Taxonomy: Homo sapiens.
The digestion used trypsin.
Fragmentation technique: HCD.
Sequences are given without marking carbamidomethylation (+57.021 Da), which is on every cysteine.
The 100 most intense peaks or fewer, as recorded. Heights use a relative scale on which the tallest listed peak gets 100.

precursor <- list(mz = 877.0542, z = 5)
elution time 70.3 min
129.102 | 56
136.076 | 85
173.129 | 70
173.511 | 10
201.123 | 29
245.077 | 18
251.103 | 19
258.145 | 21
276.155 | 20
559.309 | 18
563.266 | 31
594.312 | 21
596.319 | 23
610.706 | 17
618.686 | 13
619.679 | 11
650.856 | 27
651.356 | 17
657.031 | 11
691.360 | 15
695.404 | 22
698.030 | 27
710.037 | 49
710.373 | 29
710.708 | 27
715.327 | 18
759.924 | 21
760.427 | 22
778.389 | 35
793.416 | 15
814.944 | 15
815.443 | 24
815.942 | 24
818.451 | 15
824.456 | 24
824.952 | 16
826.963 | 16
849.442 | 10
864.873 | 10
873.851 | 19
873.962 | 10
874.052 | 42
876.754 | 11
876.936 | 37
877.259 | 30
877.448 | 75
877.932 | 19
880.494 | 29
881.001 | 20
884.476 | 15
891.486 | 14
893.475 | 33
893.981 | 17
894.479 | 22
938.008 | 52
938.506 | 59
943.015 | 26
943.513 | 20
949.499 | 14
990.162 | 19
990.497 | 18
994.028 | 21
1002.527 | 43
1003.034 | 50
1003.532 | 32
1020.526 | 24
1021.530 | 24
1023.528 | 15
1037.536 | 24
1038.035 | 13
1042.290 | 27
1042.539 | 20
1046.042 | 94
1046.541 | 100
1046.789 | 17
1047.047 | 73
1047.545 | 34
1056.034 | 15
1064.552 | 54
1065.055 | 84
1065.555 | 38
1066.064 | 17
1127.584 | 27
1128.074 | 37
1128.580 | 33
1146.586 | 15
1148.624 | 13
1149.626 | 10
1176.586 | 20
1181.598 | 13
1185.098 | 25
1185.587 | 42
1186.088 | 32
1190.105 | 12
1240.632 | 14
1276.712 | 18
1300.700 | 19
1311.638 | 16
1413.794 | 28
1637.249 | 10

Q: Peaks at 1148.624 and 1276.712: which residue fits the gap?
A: They sit 128.088 apart, and that matches lysine (K) (residue mass 128.095).

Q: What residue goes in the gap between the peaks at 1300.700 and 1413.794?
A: Gap 113.094: leucine or isoleucine (L/I), residue mass 113.084.

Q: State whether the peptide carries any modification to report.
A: No, none to report.

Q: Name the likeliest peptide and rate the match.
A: SLTKEKEELELLKEDVQDYSEDLQEIKKELSKTGEEK (0.99)

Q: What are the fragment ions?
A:
129.102 → y1-H2O
136.076 → immonium Y
173.129 → a2
201.123 → b2
245.077 → int(ED)
251.103 → int(YS)
258.145 → y2-H2O
276.155 → y2
559.309 → b5
563.266 → y5
594.312 → b10^2
650.856 → b11^2
651.356 → b11^2 M+1
691.360 → y6
695.404 → y12^2
710.037 → b18^3
710.373 → b18^3 M+1
710.708 → b18^3 M+2
759.924 → y13^2
760.427 → y13^2 M+1
778.389 → y7
793.416 → b20^3
814.944 → y14-H2O^2
815.443 → y14-NH3^2
815.942 → y14-NH3^2 M+1
826.963 → b14-H2O^2
880.494 → y15^2
881.001 → y15^2 M+1
884.476 → b15-H2O^2
891.486 → y8
893.475 → b15^2
893.981 → b15^2 M+1
894.479 → b15^2 M+2
938.008 → y16^2
938.506 → y16^2 M+1
943.015 → b16^2
943.513 → b16^2 M+1
990.162 → y25^3
990.497 → y25^3 M+1
994.028 → y17-NH3^2
1002.527 → y17^2
1003.034 → y17^2 M+1
1003.532 → y17^2 M+2
1020.526 → y9
1021.530 → y9 M+1
1037.536 → y18-NH3^2
1038.035 → y18-NH3^2 M+1
1046.042 → y18^2
1046.541 → y18^2 M+1
1047.047 → y18^2 M+2
1047.545 → y18^2 M+3
1056.034 → b18-NH3^2
1064.552 → b18^2
1065.055 → b18^2 M+1
1065.555 → b18^2 M+2
1066.064 → b18^2 M+3
1127.584 → y19^2
1148.624 → y10
1149.626 → y10 M+1
1176.586 → y20-NH3^2
1185.098 → y20^2
1276.712 → y11
1300.700 → b11
1311.638 → b22^2
1413.794 → b12

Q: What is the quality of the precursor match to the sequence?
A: The m/z calculates to 877.0537, so the error is +0.5 ppm.

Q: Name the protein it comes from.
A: Mitochondrial proton/calcium exchanger protein (LETM1, O95202), residues 561 to 597.

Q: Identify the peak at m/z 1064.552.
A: m/z 1064.552 is due to b18^2, that is, the first 18 residues (SLTKEKEELELLKEDVQD), charge 2+.